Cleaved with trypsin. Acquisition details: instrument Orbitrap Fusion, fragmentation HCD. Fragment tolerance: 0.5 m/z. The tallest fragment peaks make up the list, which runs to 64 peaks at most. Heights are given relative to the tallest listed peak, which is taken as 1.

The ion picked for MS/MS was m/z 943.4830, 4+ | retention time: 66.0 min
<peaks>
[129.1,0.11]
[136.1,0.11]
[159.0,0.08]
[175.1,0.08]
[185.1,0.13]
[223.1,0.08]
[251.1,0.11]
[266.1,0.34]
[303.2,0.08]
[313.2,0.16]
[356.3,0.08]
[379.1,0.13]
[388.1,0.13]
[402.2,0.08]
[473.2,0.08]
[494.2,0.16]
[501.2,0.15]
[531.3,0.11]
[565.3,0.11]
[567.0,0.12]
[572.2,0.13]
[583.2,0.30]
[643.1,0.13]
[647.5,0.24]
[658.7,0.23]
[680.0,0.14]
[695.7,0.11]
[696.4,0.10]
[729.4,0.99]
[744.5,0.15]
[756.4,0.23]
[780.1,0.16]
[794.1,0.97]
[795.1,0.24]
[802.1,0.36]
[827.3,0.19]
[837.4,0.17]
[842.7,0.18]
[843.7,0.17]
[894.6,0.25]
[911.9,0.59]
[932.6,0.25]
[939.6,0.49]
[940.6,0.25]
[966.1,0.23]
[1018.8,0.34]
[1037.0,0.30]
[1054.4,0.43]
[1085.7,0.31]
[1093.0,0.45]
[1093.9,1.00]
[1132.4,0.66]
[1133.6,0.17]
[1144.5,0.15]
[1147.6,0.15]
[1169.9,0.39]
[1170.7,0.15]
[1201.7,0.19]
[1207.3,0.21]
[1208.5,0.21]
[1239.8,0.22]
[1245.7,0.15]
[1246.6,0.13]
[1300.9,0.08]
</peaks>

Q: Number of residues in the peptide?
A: The peptide is 36 residues long.

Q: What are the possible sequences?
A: {"AGHLDAEASGLRDPPVPPATTDPFLLAESDEAKVQR": "99%"}

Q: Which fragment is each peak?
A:
729.4,y20+++
794.1,b16++
1132.4,y10
1093.0,y20++
802.1,y14++
266.1,b3
932.6,y8
647.5,b13++
1239.8,y23++
1207.3,b24++
842.7,b17++ or b25+++
494.2,b5
1245.7,y11
744.5,b15++
379.1,b4
1246.6,y11 M+1
567.0,y10++
129.1,b2
531.3,y9++
565.3,b6
303.2,y2
175.1,y1
402.2,y3

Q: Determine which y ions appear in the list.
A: y1, y2, y3, y8, y9, y10, y11, y14, y20 and y23.

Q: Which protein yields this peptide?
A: Leucine zipper putative tumor suppressor 2 (Lzts2, Q91YU6), residues 529 to 564.